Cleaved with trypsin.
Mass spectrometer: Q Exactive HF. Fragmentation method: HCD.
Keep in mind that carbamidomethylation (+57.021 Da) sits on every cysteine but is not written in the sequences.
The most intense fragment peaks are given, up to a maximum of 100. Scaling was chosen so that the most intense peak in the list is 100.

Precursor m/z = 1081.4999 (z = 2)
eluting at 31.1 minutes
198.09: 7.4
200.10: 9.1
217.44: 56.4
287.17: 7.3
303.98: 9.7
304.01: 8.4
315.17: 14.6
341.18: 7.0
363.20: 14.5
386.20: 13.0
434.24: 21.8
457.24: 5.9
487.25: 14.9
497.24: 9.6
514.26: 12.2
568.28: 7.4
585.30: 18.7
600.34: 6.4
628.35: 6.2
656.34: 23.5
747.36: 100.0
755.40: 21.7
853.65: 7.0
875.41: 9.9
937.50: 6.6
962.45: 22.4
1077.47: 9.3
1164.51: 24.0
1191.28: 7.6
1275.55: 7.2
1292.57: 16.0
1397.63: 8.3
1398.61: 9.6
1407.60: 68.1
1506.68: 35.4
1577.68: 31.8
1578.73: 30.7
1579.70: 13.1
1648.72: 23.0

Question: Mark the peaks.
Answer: 198.09 = b3-H2O, 200.10 = internal AQ, 287.17 = a4, 315.17 = b4, 363.20 = y3, 386.20 = b5, 434.24 = y4, 497.24 = b6-NH3, 514.26 = b6, 585.30 = b7, 656.34 = b8, 747.36 = y7, 755.40 = b9, 875.41 = y8, 962.45 = y9, 1077.47 = y10, 1164.51 = y11, 1275.55 = y12-NH3, 1292.57 = y12, 1397.63 = b15-H2O, 1398.61 = b15-NH3, 1407.60 = y13, 1506.68 = y14, 1648.72 = y16

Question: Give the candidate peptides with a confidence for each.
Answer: ASGVAQAAVDQSDSQPSEASTR (99%)